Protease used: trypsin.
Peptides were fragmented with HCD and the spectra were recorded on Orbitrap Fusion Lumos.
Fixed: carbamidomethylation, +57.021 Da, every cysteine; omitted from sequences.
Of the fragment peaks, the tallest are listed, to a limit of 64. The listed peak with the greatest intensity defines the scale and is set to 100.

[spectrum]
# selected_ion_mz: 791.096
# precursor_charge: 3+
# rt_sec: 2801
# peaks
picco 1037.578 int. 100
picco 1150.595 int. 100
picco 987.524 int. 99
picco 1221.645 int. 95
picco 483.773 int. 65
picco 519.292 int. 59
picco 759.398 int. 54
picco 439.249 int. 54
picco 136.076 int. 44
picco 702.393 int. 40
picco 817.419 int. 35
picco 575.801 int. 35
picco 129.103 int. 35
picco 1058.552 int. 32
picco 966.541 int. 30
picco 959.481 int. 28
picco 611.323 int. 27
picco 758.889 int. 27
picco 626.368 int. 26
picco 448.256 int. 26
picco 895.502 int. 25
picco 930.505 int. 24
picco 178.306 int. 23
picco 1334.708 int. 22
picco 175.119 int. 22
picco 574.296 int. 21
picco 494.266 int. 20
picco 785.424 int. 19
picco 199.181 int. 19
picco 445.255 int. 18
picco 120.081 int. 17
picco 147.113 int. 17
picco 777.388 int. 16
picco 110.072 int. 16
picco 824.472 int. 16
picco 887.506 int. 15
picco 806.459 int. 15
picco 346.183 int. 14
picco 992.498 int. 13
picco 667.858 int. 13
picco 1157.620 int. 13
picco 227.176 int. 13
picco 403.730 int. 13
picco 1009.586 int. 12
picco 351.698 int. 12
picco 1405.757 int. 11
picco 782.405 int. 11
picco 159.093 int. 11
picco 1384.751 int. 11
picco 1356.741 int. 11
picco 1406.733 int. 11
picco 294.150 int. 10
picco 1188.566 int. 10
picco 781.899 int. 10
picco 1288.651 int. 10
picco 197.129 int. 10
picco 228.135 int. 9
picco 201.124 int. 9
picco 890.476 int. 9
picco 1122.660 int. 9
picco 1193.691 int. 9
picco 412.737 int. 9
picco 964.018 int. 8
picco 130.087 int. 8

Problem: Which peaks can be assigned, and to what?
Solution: 175.12 -> y(1) +R, 346.18 -> y(3) +GN, 445.26 -> y(4) +V, 574.30 -> y(5) +E, 702.39 -> y(6) +K, 351.70 -> y(6)++, 817.42 -> y(7) +D, 930.51 -> y(8) +L, 987.52 -> y(9) +G, 494.27 -> y(9)++, 1150.60 -> y(10) +Y, 575.80 -> y(10)++, 611.32 -> y(11)++ +A, 1334.71 -> y(12) +L, 667.86 -> y(12)++, 1405.76 -> y(13) +A, 626.37 -> b(5), 824.47 -> b(7) +PT, 412.74 -> b(7)++, 895.50 -> b(8) +A, 448.26 -> b(8)++, 966.54 -> b(9) +A, 483.77 -> b(9)++, 1037.58 -> b(10) +A, 519.29 -> b(10)++, 1384.75 -> b(13) +LAY, 964.02 -> b(18)++, 806.46 -> b(7)-H2O, 403.73 -> b(7)-H2O++, 439.25 -> b(8)-H2O++, 1009.59 -> a(10), 785.42 -> precursor-NH3+++, 199.18 -> internal II-CO, 227.18 -> internal II, 228.14 -> internal IN, 136.08 -> Imm-Y

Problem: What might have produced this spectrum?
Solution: RIINEPTAAALAYGLDKEVGNR [0.99]

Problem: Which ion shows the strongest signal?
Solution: You are looking at b(10) at m/z 1037.578, which corresponds to the first 10 residues (RIINEPTAAA), charge 1+.

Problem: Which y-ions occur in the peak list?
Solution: y1, y3, y4, y5, y6, y7, y8, y9, y10, y11, y12 and y13.

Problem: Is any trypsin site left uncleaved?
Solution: Missed after R1 and K17; count 2.

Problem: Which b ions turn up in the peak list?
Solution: b5, b7, b8, b9, b10, b13 and b18.